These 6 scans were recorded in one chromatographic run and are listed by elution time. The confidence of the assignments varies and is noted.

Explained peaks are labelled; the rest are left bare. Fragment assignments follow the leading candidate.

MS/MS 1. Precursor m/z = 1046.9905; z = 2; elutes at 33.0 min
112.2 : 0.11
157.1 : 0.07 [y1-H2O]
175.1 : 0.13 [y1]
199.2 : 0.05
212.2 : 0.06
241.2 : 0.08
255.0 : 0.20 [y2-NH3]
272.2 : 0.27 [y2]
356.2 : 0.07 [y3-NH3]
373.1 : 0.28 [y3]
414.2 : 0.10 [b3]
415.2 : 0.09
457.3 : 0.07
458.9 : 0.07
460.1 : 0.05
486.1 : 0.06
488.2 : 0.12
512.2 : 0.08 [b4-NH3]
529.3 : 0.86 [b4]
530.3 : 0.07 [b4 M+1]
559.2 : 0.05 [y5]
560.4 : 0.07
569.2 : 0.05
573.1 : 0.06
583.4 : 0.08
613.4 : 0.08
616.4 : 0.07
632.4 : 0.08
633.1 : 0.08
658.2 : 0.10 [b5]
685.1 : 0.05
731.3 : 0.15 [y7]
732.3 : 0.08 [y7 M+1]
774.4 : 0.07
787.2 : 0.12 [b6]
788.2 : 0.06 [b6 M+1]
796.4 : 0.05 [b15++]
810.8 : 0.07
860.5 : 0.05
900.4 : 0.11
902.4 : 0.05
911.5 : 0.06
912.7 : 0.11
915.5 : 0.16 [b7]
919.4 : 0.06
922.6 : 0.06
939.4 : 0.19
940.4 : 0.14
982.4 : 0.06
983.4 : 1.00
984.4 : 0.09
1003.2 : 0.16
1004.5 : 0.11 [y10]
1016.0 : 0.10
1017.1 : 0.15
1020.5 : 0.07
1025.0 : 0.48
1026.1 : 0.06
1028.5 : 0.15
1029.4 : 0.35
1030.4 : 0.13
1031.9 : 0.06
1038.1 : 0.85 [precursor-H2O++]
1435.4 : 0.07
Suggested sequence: REKDEQ[+0.9840]QSSATTATGETPR
How sure: 0.70
Runners-up: REKDEQQ[+0.9840]SSATTATGETPR, 0.25
Precursor neutral mass: 2091.966 Da

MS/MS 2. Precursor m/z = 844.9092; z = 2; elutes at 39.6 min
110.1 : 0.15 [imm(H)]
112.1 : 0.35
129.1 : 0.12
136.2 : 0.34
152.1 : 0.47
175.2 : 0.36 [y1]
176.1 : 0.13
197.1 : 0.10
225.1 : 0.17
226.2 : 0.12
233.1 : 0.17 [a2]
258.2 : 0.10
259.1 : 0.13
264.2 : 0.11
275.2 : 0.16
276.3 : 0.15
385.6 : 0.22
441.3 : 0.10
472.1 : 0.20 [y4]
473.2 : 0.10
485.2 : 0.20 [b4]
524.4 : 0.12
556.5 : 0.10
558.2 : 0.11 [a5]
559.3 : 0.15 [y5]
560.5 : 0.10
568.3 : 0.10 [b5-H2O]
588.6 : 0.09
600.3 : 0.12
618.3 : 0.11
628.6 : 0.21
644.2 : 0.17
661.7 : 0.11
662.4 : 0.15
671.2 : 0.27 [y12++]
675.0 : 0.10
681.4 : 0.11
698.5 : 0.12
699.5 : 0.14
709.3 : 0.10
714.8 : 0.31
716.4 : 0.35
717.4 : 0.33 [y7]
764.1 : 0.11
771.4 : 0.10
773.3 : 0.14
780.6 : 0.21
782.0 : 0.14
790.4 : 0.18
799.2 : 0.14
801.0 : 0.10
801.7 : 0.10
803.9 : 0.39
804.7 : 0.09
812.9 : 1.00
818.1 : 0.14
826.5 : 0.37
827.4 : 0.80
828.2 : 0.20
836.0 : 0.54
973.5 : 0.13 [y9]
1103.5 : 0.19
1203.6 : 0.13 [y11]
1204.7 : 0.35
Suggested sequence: M[+15.9949]LSHTEQQSASSPLR with an M+1 precursor
How sure: 0.99
Calculated monoisotopic mass: 1686.7995 Da; Matched intensity: 18%; Cleavages seen: 7 of 14; Precursor neutral mass: 1687.804 Da (M+1 peak)

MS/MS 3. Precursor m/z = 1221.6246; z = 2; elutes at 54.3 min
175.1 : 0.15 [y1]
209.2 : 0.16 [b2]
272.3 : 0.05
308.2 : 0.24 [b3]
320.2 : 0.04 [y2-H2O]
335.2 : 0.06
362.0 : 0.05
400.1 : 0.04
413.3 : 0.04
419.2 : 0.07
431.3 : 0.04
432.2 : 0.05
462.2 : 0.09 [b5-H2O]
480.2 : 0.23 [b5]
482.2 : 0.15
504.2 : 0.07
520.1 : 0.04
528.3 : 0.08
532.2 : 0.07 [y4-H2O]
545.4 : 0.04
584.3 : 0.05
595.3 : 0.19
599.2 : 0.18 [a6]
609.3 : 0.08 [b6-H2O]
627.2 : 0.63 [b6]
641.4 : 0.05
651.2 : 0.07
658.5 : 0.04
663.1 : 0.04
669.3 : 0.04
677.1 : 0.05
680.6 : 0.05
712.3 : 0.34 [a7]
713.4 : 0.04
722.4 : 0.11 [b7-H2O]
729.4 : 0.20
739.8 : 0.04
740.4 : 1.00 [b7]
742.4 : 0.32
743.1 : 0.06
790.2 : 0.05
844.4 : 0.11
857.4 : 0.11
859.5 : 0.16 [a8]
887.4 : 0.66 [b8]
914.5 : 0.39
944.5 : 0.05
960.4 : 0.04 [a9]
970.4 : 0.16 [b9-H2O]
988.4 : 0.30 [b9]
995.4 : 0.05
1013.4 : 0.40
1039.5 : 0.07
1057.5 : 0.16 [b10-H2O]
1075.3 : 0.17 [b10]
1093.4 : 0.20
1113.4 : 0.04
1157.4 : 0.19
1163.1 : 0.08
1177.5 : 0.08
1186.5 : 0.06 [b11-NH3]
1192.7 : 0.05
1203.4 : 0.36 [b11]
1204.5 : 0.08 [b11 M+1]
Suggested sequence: AHVGDFIFTSKLVDGRFPDYR with an M+2 precursor
How sure: 0.98
Calculated monoisotopic mass: 2439.2335 Da; Matched intensity: 59%; Cleavages seen: 10 of 20; Precursor neutral mass: 2441.235 Da (M+2 peak)

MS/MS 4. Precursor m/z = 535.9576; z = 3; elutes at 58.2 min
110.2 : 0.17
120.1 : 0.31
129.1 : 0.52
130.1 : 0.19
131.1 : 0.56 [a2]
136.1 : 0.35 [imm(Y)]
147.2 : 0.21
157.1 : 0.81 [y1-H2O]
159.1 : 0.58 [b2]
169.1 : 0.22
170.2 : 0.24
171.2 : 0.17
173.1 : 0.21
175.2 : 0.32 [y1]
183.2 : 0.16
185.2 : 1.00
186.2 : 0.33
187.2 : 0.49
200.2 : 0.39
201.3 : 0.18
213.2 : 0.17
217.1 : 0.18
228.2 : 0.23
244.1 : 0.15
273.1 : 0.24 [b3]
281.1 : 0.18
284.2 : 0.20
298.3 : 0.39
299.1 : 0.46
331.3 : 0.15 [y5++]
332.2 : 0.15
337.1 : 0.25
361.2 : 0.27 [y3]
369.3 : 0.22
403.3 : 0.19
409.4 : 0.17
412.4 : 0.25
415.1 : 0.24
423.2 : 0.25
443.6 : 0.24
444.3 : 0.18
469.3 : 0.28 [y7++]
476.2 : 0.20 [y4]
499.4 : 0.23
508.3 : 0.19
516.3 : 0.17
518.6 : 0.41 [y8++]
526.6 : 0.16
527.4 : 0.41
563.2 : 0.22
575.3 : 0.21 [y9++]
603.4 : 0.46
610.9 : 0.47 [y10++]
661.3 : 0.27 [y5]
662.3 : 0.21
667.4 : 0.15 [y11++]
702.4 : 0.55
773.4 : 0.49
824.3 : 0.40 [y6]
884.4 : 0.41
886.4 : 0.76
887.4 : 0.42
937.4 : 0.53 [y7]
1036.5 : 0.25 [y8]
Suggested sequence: SANIALVLYK[+57.0215]DGER
How sure: 0.90
Calculated monoisotopic mass: 1604.8522 Da; Matched intensity: 32%; Cleavages seen: 11 of 13; Precursor neutral mass: 1604.851 Da

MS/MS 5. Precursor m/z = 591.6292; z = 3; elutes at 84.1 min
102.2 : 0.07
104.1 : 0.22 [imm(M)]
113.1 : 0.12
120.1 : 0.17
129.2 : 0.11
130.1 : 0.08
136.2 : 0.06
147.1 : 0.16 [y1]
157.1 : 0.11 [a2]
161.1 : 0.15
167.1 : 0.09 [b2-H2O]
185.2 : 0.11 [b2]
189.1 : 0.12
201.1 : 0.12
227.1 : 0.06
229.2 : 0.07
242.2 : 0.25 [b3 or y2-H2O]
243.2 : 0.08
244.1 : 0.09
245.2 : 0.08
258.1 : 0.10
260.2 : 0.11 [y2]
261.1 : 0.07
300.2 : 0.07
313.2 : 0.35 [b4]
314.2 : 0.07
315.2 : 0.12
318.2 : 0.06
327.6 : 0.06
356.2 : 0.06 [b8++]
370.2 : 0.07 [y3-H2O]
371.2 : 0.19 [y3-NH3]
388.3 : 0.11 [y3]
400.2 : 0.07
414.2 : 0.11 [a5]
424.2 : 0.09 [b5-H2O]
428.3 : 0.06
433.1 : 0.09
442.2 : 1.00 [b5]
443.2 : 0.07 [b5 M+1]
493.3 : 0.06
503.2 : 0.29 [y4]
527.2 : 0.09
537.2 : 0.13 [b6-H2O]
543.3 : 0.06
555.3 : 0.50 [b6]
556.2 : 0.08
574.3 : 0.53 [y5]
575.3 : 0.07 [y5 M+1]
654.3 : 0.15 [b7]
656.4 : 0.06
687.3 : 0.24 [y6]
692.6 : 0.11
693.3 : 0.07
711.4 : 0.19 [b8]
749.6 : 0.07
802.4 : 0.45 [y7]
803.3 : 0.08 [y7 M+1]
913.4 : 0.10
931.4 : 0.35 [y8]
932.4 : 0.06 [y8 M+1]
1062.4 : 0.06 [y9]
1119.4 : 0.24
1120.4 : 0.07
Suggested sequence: [+42.0106]-AAGAELVGMEDLADQIK
How sure: 0.80
Precursor neutral mass: 1771.866 Da

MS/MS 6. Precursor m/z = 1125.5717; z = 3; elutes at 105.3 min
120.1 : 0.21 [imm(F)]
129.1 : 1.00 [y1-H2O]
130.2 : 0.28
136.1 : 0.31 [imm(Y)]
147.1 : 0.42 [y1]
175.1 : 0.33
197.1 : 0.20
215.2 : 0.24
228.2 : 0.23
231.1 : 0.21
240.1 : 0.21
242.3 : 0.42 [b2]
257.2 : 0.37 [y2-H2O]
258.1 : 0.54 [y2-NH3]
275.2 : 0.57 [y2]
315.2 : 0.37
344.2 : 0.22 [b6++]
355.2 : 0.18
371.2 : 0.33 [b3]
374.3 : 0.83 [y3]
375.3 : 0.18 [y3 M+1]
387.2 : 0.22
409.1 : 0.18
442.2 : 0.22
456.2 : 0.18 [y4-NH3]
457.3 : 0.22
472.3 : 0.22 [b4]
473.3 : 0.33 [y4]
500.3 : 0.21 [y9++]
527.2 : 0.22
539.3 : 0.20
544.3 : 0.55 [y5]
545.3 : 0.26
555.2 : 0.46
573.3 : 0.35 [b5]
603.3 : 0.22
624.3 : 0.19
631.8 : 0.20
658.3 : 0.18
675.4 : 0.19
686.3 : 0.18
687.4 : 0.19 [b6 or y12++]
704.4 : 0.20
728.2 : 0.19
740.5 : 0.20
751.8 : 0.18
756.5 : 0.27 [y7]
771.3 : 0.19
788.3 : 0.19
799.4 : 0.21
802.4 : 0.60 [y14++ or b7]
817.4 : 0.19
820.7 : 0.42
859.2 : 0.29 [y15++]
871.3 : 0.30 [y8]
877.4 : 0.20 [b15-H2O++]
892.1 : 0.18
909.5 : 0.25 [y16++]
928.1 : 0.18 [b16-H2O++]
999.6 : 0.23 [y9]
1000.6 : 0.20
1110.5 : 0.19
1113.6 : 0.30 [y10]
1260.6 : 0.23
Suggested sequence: LKETTNN[+0.9840]GQEDYYTITELFNKDVLAVVQK
How sure: 0.80
Runners-up: LKETTN[+0.9840]NGQEDYYTITELFNKDVLAVVQK, 0.05
Precursor neutral mass: 3373.693 Da

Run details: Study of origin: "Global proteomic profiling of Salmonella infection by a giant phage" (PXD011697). Species: Salmonella phage SPN3US. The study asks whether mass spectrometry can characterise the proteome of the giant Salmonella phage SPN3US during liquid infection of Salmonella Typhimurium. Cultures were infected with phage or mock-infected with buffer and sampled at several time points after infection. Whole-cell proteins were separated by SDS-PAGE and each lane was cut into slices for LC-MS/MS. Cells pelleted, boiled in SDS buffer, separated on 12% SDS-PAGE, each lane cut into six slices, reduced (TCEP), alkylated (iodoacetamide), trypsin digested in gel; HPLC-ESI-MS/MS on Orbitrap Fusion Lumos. Experimental condition: material: cells; medium: M9CA medium with glucose. Proteins were subjected to digestion with trypsin. MS used: Orbitrap Fusion Lumos. Fragment tolerance: 0.5 m/z.